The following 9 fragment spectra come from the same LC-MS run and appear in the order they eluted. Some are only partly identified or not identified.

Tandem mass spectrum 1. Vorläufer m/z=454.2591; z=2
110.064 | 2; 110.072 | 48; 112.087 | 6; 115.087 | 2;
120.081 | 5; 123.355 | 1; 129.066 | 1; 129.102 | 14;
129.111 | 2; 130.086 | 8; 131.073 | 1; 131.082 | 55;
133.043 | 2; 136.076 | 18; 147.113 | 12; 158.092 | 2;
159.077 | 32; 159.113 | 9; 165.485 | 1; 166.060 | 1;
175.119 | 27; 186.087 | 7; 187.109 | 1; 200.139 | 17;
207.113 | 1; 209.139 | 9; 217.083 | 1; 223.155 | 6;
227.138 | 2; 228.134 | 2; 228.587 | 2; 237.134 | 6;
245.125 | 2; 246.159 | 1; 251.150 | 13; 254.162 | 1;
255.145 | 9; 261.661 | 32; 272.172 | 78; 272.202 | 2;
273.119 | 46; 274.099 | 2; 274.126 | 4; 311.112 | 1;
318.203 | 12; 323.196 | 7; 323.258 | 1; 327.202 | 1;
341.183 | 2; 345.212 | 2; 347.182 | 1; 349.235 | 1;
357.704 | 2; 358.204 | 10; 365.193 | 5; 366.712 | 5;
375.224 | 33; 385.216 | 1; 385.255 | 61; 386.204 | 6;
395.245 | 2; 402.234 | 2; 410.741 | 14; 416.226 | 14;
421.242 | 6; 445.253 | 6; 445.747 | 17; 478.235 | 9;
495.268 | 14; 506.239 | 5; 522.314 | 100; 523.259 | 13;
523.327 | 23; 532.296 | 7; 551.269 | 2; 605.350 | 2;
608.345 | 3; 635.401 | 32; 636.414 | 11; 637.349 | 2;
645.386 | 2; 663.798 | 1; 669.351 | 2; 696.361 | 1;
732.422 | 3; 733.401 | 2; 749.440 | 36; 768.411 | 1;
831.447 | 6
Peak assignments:
110.072 → imm. H
112.087 → imm. R-NH3
131.082 → a2
158.092 → y1-NH3
159.077 → b2
175.119 → y1
186.087 → int AN
200.139 → int NL-CO
223.155 → int LH-CO
228.134 → int NL
245.125 → a3
251.150 → int LH
254.162 → y2-H2O
255.145 → y2-NH3
261.661 → y4++
272.172 → y2
273.119 → b3
318.203 → y5++
365.193 → int NLH
366.712 → y6-NH3++
375.224 → y6++
385.255 → y3
386.204 → b4
402.234 → y7-NH3++
410.741 → y7++
445.253 → p-H2O++
445.747 → p-NH3++
495.268 → a5
506.239 → b5-NH3
522.314 → y4
523.259 → b5
635.401 → y5
732.422 → y6-NH3
733.401 → b7
749.440 → y6
Candidate peptides:
1. SANLHLPR [almost certain]
PTMs: none
Chemical formula: C39H66N14O11
Error: +0.1 ppm
Intensity explained: 76%
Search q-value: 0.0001

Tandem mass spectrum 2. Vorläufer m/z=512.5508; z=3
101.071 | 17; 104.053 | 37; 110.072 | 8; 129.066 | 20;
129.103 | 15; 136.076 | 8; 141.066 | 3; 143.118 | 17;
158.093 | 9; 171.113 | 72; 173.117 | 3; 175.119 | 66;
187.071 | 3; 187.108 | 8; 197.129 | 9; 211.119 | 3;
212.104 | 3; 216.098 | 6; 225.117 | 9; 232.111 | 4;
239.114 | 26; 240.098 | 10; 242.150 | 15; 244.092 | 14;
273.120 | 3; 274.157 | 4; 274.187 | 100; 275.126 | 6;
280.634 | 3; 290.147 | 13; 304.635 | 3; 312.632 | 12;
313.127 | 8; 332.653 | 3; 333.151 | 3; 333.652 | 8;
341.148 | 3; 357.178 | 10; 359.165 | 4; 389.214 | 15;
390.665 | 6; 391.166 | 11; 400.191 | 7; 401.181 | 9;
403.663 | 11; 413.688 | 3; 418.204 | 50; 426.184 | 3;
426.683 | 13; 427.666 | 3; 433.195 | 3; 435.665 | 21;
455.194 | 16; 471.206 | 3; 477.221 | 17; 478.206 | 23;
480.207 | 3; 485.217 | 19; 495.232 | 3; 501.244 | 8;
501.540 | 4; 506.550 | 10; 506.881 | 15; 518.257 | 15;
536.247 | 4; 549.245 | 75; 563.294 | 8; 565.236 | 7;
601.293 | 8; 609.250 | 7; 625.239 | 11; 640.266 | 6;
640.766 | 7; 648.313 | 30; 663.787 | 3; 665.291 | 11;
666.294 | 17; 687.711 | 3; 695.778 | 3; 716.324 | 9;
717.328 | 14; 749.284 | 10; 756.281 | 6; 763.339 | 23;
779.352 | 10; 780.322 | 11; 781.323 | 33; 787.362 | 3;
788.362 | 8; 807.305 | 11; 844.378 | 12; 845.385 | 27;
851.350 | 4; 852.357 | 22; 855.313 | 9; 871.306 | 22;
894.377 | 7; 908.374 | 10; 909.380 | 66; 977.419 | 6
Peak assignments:
101.071 → a1
104.053 → imm. M
110.072 → imm. H
158.093 → y1-NH3
175.119 → y1
216.098 → int QD-CO
239.114 → b2-H2O
240.098 → b2-NH3
244.092 → int QD
273.120 → y2-NH3
275.126 → y4++
290.147 → y2
312.632 → b5-H2O++
313.127 → b5-NH3++
341.148 → b3-NH3
400.191 → y3-H2O
401.181 → y3-NH3
418.204 → y3
435.665 → b7-H2O++
477.221 → b4-H2O
478.206 → b4-NH3
495.232 → b4
506.550 → p-H2O+++
506.881 → p-NH3+++
549.245 → y4
625.239 → b5-NH3
640.266 → y10++
640.766 → y10++ M+1
648.313 → y5
695.778 → y11-NH3++
756.281 → b6-NH3
763.339 → y6
871.306 → b7-NH3
894.377 → y7
977.419 → y8-CH4SO
Candidate peptides:
1. QQTHM(+15.99)MDVMQDR [highly likely]
2. QQTHMM(+15.99)DVMQDR [less likely]
The site of the modification is ambiguous.
PTMs: oxidation on M5
Chemical formula: C59H98N20O22S3
Error: -1.4 ppm
Intensity explained: 43%
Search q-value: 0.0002
Protein match: Clusterin (CLU, A0A5F7ZJ02)
Location: 208-219
Probable second peptide in the scan: LGADM(+15.99)EDVR, charge 2, m/z 511.23; its peaks: b2 171.113, b3 242.150, y2 274.187, b4 357.178, y3 389.214, y4 518.257, y5 665.291, y6 780.322, y8 908.374

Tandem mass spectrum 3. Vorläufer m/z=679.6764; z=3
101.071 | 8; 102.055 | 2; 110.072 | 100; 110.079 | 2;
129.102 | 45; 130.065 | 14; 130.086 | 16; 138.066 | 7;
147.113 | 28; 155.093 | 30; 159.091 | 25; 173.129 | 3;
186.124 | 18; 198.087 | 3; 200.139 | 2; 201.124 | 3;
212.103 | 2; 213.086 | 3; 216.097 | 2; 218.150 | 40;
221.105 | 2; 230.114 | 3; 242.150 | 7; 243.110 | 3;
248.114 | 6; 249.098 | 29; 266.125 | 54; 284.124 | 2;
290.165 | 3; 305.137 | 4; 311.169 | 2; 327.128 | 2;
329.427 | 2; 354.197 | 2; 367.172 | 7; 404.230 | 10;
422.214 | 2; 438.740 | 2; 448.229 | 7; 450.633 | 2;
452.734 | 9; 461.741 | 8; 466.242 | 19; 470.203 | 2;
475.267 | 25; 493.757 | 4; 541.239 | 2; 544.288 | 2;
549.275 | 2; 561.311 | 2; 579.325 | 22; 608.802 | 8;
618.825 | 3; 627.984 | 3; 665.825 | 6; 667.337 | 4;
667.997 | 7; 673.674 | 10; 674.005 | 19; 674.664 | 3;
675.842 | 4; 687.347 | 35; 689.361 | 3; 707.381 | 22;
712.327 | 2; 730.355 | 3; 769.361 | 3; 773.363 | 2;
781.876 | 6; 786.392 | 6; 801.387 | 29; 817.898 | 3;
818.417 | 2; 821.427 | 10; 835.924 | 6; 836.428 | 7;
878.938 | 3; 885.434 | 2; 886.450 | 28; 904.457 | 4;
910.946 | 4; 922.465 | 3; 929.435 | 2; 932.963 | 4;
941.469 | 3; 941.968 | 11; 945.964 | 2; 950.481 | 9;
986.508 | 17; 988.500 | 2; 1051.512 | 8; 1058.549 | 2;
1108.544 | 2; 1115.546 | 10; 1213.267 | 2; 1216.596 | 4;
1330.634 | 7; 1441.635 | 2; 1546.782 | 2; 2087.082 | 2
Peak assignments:
101.071 → imm. Q
102.055 → imm. E
110.072 → imm. H
129.102 → y1-H2O
130.086 → y1-NH3
147.113 → y1
159.091 → imm. W
186.124 → int GK
198.087 → int NT-H2O
200.139 → y2-H2O
201.124 → y2-NH3
212.103 → int NP
213.086 → int PD
216.097 → int NT
218.150 → y2
230.114 → int QT
242.150 → int LQ
243.110 → int QN
248.114 → b2-H2O
249.098 → b2-NH3
266.125 → b2
284.124 → int PDA
290.165 → b5++
327.128 → int NPD
354.197 → b6++
367.172 → b3
404.230 → y3
448.229 → b4-H2O
452.734 → b8-H2O++
461.741 → b8++
466.242 → b4
470.203 → int PDAW
475.267 → y4
493.757 → y9++
541.239 → int PDAWA
549.275 → y10-H2O++
561.311 → b5-H2O
579.325 → b5
608.802 → y11++
618.825 → b11++
665.825 → y12++
667.337 → b12-NH3++
673.674 → p-H2O+++
674.005 → p-NH3+++
675.842 → b12++
687.347 → y6
707.381 → b6
773.363 → b14-NH3++
781.876 → b14++
786.392 → y14++
801.387 → y7
821.427 → b7
835.924 → y15++
836.428 → y15++ M+1
886.450 → y16++
904.457 → b8-H2O
922.465 → b8
941.469 → y17-H2O++
941.968 → y17-NH3++
945.964 → b17++
950.481 → y17++
986.508 → y9
1051.512 → b9
1108.544 → b10
1115.546 → y10
1216.596 → y11
1330.634 → y12
Candidate peptides:
1. HQTVLQNTEGKNPDAWAK [almost certain]
PTMs: none
Chemical formula: C88H137N27O29
Error: -0.1 ppm
Intensity explained: 86%
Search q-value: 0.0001
Protein match: Serotransferrin (TF, F7DHR8)
Location: 554-571

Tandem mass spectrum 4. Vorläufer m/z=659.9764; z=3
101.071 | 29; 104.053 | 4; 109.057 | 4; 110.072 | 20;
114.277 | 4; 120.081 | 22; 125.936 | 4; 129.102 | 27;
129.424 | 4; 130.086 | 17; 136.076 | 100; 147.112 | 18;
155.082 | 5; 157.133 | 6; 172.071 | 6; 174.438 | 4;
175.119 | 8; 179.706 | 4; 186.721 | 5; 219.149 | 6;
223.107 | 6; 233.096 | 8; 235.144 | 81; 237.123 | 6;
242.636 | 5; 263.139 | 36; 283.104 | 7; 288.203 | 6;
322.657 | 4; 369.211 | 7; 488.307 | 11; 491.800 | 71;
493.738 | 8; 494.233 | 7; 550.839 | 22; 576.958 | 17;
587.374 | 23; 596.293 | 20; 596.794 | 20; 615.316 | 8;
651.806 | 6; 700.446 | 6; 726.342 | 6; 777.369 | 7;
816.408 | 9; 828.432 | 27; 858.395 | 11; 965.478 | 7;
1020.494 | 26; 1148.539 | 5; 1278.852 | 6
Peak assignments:
101.071 → imm. Q
104.053 → imm. M
110.072 → imm. H
129.102 → y1-H2O
130.086 → y1-NH3
136.076 → imm. Y
147.112 → y1
172.071 → int GN
233.096 → int TM
235.144 → a2
263.139 → b2
596.293 → y10++
596.794 → y10++ M+1
651.806 → y11-H2O++
726.342 → y12++
828.432 → y7
858.395 → y14++
965.478 → y8
Candidate peptides:
1. VYYTMEPEHPVGNWQK [highly likely]
PTMs: none
Chemical formula: C91H128N22O26S
Error: -0.9 ppm
Intensity explained: 56%
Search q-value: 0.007
Protein match: Receptor-type tyrosine-protein phosphatase S (PTPRS, F7HGA1)
Location: 462-477

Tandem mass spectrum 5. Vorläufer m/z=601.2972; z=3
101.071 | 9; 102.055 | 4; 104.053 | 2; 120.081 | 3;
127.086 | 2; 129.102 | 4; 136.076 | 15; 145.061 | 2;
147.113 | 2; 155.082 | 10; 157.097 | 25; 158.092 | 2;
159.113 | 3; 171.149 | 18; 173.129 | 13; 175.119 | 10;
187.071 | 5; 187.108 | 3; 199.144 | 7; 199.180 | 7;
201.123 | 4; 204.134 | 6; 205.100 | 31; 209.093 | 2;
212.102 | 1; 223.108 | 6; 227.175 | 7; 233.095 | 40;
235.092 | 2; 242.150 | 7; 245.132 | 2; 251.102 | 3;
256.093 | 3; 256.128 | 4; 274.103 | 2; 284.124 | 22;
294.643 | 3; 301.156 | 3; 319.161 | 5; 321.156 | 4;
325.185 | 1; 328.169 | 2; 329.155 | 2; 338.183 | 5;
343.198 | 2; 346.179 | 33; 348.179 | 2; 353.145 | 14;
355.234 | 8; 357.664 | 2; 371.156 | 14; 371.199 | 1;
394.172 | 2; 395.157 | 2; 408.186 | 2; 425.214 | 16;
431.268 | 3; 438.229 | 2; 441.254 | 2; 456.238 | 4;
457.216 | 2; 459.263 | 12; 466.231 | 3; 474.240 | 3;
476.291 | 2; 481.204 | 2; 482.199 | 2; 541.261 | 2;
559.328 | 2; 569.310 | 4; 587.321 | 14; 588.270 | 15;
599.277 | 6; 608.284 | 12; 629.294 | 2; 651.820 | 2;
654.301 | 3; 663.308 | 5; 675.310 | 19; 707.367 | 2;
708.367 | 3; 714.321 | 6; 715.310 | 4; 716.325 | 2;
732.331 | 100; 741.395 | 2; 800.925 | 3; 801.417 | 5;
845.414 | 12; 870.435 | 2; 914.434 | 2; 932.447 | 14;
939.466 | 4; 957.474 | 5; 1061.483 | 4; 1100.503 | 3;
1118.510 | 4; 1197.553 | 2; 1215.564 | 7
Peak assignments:
101.071 → imm. Q
102.055 → imm. E
104.053 → imm. M
127.086 → int PG-CO
136.076 → imm. Y
145.061 → int GS
155.082 → int PG
158.092 → y1-NH3
173.129 → int SL-CO
175.119 → y1
187.071 → int GE
199.180 → int LL-CO
201.123 → int SL
205.100 → a2
223.108 → int SY-CO
227.175 → int LL
233.095 → b2
242.150 → int LQ
245.132 → int ML
251.102 → int SY
256.093 → int GES-H2O
274.103 → int GES
284.124 → int PGE
294.643 → y4++
321.156 → y2-NH3
328.169 → b3-H2O
329.155 → y5-H2O++
338.183 → y2
346.179 → b3
355.234 → int LLQ
357.664 → y6-H2O++
371.156 → int PGES
395.157 → int GSYS
408.186 → y3-NH3
425.214 → y3
431.268 → a4
441.254 → b4-H2O
459.263 → b4
541.261 → int PGESLG
559.328 → a5
569.310 → b5-H2O
587.321 → b5
599.277 → y11-H2O++
608.284 → y11++
663.308 → y12-H2O++
675.310 → y5
714.321 → y6-H2O
715.310 → y6-NH3
732.331 → y6
741.395 → b7
845.414 → y7
870.435 → b8
914.434 → y8-H2O
932.447 → y8
939.466 → b9-H2O
957.474 → b9
1061.483 → y9
1100.503 → y10-H2O
1118.510 → y10
1197.553 → y11-H2O
1215.564 → y11
Candidate peptides:
1. TMLLQPGESLGSYSYR [almost certain]
PTMs: none
Chemical formula: C79H124N20O26S
Error: -1.0 ppm
Intensity explained: 77%
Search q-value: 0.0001

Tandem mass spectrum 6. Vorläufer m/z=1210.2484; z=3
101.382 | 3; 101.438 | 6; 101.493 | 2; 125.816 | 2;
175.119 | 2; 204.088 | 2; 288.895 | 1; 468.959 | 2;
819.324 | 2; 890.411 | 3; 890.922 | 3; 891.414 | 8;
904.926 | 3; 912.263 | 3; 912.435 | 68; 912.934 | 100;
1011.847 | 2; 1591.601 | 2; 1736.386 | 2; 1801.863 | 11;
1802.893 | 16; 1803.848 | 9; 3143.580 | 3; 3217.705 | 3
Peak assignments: none
Candidate peptides: unassigned

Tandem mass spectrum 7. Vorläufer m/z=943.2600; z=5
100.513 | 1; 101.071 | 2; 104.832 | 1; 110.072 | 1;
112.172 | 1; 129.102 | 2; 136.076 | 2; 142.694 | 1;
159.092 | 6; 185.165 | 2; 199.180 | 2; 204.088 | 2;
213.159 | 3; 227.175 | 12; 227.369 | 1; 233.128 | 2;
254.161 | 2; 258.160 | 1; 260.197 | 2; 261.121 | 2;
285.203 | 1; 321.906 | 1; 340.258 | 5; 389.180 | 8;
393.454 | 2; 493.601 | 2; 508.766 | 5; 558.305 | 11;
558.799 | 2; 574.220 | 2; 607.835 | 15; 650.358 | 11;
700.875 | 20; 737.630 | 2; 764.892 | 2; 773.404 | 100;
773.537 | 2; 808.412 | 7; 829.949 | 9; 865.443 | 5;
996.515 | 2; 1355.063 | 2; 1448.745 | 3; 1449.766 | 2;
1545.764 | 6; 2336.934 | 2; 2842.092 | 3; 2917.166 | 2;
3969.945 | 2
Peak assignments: none
Candidate peptides: no peptide assigned

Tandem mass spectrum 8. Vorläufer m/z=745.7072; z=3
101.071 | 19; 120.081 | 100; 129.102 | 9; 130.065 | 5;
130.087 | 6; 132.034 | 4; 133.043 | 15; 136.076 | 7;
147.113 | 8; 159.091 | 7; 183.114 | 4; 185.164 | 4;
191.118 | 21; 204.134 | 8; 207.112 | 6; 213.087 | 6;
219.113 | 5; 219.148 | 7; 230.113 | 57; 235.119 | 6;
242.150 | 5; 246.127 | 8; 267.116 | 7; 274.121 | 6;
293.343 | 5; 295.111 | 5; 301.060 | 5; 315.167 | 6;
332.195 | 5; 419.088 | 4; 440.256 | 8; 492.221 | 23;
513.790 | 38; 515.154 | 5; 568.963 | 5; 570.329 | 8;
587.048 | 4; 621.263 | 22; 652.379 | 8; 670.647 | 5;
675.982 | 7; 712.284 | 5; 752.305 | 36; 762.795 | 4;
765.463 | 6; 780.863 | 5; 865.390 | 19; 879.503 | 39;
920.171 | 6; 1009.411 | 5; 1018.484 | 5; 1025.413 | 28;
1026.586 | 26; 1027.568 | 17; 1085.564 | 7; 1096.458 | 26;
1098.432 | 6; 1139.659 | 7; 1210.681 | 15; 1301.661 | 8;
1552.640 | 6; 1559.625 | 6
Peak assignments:
101.071 → imm. Q
120.081 → imm. F
129.102 → y1-H2O
130.087 → y1-NH3
133.043 → imm. C(cam)
147.113 → y1
185.164 → a2
204.134 → y2
246.127 → int C(+57.02)I-CO
274.121 → int C(+57.02)I
315.167 → y3-NH3
332.195 → y3
440.256 → b8++
492.221 → y4
513.790 → b9++
570.329 → b10++
621.263 → y5
652.379 → b6
752.305 → y6
765.463 → b7
865.390 → y7
879.503 → b8
1025.413 → y8
1026.586 → b9
1096.458 → y9
1139.659 → b10
1210.681 → b11
Candidate peptides:
1. LVRPADINFLAC(+57.02)IMEC(+57.02)QGK [almost certain]
PTMs: carbamidomethylation on C12 and carbamidomethylation on C16
Chemical formula: C96H159N27O28S3
Error: -0.6 ppm
Intensity explained: 65%
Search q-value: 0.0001

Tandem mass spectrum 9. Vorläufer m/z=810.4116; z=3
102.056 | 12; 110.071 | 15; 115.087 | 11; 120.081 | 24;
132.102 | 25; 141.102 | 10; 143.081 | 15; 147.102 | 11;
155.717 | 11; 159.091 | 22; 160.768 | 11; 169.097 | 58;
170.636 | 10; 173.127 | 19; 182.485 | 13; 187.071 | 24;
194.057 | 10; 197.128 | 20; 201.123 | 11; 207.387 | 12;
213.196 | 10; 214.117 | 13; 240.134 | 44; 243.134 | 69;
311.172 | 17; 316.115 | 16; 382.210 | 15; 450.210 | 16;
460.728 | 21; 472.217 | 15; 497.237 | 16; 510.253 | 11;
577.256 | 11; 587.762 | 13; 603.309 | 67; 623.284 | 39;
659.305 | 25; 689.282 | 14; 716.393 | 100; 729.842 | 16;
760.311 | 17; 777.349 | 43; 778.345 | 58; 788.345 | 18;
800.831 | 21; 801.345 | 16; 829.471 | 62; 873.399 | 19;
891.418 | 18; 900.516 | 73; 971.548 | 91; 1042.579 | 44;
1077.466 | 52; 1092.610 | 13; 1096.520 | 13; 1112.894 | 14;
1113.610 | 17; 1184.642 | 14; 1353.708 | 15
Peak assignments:
102.056 → imm. E
115.087 → int AA-CO
132.102 → y1
141.102 → int PA-CO
143.081 → int AA
169.097 → int PA
173.127 → a2
187.071 → int GE
201.123 → b2
214.117 → int AAA
240.134 → int PAA
243.134 → y2-H2O
311.172 → int PAAA
316.115 → int GEE
382.210 → int PAAAA
472.217 → int RGEE
603.309 → y5
689.282 → b6-H2O
716.393 → y6
760.311 → b7-H2O
829.471 → y7
873.399 → b8-H2O
891.418 → b8
900.516 → y8
971.548 → y9
1042.579 → y10
1077.466 → b10
1113.610 → y11
1184.642 → y12
Candidate peptides:
1. SLTEEM(+15.99)ALGEPAAAAAALLRGEEI [almost certain]
PTMs: oxidation on M6
Chemical formula: C103H173N27O38S
Error: -1.1 ppm
Intensity explained: 64%
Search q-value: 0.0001

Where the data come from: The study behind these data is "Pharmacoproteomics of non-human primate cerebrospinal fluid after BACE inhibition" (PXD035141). Origin (species): Macaca mulatta. The proteins underwent trypsin digestion. MS/MS on Q Exactive, fragmentation by HCD.